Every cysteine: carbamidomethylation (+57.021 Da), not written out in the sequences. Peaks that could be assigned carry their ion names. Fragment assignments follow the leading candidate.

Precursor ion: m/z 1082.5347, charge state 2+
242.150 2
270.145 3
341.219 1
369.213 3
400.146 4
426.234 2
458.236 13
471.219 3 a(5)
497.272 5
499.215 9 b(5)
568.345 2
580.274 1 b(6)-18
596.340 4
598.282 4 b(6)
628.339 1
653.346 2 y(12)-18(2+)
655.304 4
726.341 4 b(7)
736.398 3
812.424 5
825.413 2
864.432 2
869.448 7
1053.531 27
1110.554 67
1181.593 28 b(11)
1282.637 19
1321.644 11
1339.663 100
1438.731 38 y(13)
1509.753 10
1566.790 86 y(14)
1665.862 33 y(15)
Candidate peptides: {"GQPDTVQDALRFTM[+15.9949]DVIGGK": "60%"}
Neutral mass: 2163.055 Da

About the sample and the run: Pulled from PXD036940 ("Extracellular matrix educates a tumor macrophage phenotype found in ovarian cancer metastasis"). organism=Homo sapiens. Proteins were digested with trypsin. The instrument used was Q Exactive.